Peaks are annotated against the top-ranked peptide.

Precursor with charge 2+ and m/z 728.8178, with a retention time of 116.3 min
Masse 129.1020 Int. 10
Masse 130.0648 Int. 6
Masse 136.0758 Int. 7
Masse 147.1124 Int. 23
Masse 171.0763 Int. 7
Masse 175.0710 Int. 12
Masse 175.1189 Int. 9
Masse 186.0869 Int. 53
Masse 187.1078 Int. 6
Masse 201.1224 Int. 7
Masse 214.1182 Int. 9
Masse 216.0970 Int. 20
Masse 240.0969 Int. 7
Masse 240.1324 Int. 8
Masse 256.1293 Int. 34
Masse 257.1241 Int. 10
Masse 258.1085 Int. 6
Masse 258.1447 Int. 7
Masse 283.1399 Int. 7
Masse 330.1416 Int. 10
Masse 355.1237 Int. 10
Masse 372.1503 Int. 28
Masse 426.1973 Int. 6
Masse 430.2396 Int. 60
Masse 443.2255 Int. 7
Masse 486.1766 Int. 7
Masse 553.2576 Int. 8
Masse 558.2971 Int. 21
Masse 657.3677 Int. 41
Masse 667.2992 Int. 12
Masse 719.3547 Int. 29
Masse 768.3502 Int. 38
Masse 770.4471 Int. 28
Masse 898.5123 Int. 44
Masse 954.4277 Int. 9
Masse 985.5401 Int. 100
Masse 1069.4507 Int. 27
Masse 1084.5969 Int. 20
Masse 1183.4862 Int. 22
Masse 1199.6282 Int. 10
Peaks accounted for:
129.10 y1-18
136.08 imm(Y)
147.11 y1
175.07 b2
256.13 b3-18
258.14 y2-18
330.14 int TNN
486.18 b5-17
553.26 y4
667.30 y5
768.35 y6
954.43 y7
1069.45 y8
1183.49 y9
Interpretation: SSVNDWTNNYEK [0.99]
Modifications: none
Calculated monoisotopic mass: 1455.6266 Da
Share of listed intensity explained: 29%
Bonds covered: 8 of 11
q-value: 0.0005
Source protein: V-type proton ATPase subunit C (TRIADDRAFT_19844, B3RKI5)
Residues: 189-200
Measured neutral mass: 1455.621 Da
Order not shown by the fragments: N9-E11
Probably co-isolated: ANADVSGAIVQPASR (2+, m/z 728.38): y1 175.12, b2 186.09, b3 257.12, b4 372.15, y4 430.24, y5 558.30, y6 657.37, y7 770.45, y10 985.54, y12 1199.63

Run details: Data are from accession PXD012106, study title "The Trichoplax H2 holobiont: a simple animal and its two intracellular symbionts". Sample organism: Trichoplax sp. H2. The sample: material: whole animals. Digestion protease: trypsin. Instrument and fragmentation method: Q Exactive, HCD.